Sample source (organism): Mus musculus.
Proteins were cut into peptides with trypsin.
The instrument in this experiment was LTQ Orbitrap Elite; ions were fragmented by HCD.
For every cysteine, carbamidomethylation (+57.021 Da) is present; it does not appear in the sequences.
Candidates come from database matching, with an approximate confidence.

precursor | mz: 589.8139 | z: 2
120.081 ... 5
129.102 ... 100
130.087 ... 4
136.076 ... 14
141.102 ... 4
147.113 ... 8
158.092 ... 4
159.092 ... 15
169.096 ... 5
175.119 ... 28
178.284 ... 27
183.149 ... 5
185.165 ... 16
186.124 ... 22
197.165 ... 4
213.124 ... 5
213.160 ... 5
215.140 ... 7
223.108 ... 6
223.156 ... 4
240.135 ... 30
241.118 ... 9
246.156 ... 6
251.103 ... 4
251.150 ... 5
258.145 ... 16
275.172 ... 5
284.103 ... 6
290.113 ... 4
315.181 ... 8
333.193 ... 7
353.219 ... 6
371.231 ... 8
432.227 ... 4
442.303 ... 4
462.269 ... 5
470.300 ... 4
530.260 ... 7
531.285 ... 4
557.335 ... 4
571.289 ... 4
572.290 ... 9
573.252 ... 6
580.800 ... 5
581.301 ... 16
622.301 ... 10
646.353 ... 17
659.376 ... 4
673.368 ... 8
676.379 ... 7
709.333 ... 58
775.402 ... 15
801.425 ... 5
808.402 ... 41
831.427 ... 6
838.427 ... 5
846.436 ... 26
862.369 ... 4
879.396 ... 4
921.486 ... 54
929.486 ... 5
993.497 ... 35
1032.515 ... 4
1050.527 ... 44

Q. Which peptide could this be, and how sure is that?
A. KELVSCSSLR
Est. probability: 99%

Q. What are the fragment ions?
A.
| m/z | ion |
|---|---|
| 158.092 | y1-NH3 |
| 175.119 | y1 |
| 185.165 | internal-LV-CO |
| 213.160 | internal-LV |
| 240.135 | b2-H2O |
| 241.118 | b2-NH3 |
| 258.145 | b2 |
| 353.219 | b3-H2O |
| 371.231 | b3 |
| 442.303 | a4 |
| 462.269 | y4 |
| 470.300 | b4 |
| 557.335 | b5 |
| 581.301 | precursor-NH3²⁺ |
| 622.301 | y5 |
| 709.333 | y6 |
| 808.402 | y7 |
| 921.486 | y8 |
| 1032.515 | y9-H2O |
| 1050.527 | y9 |

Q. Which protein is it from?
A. Tudor domain-containing protein 6 (Tdrd6, P61407), residues 350 to 359.

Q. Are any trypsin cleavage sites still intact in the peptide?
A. Uncut after K1; total 1.

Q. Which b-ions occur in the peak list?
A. b2, b3, b4 and b5.